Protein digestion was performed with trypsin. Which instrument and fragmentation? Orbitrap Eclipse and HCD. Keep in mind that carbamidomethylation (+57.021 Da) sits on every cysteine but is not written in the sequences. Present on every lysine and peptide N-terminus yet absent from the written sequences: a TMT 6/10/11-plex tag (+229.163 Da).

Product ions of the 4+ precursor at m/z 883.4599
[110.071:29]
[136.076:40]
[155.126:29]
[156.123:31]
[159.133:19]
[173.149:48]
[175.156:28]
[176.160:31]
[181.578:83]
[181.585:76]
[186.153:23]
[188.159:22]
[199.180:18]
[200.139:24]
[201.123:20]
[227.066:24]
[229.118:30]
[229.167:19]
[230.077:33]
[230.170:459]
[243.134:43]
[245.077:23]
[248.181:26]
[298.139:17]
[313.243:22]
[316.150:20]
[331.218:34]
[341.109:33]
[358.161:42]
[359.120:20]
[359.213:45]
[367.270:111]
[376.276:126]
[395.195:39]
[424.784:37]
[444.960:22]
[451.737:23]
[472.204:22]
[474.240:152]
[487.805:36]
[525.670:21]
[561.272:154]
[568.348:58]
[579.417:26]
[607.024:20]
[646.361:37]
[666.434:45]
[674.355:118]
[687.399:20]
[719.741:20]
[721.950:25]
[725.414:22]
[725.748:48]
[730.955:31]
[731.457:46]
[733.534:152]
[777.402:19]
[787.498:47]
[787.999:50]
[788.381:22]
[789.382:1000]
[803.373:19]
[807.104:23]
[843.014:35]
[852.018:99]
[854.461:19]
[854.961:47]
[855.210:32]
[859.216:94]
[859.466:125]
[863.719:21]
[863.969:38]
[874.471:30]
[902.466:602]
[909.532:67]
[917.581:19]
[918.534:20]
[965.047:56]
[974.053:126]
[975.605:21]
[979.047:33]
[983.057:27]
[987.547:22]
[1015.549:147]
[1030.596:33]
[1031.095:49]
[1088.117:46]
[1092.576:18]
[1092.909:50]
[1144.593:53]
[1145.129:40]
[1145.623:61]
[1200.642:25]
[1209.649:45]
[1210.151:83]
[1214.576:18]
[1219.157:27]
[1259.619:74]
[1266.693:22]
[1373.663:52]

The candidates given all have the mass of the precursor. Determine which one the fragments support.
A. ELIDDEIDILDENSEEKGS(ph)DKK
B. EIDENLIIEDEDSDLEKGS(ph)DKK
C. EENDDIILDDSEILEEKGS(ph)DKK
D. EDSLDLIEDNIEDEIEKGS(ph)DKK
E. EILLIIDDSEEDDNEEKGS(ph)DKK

Option D. Ion matches (b and y): 6 for A, 6 for B, 6 for C, 14 for D and 6 for E.

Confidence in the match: firm
Fragment matches: 201.123: int(SL) | 227.066: int(ED-18) | 229.118: int(LD) | 230.077: int(DN) | 230.170: intact tag | 243.134: int(IE) | 245.077: int(ED) | 298.139: int(DSL-18) | 316.150: int(DSL) | 331.218: a1 | 341.109: int(EDN-18) | 358.161: int(IED) | 359.120: int(EDN) | 359.213: b1 | 367.270: y2(2+) | 376.276: y1 | 424.784: y3(2+) | 472.204: int(IEDN) | 474.240: b2 | 487.805: y5-98(2+) | 561.272: b3 | 646.361: a4 | 666.434: y6-98(2+) | 674.355: b4 | 730.955: y7-98(2+) | 731.457: y7-98(2+) iso1 | 733.534: y2 | 787.498: y8-98(2+) | 787.999: y8-98(2+) iso1 | 789.382: b5 | 852.018: y9-98(2+) | 874.471: a6 | 902.466: b6 | 909.532: y10-98(2+) | 917.581: y4-98 | 974.053: y11-98(2+) | 1015.549: b7 | 1030.596: y12-98(2+) | 1031.095: y12-98(2+) iso1 | 1144.593: b8 | 1145.129: y14-98(2+) | 1145.623: y14-98(2+) iso1 | 1209.649: y15-98(2+) | 1210.151: y15-98(2+) iso1 | 1259.619: b9 | 1373.663: b10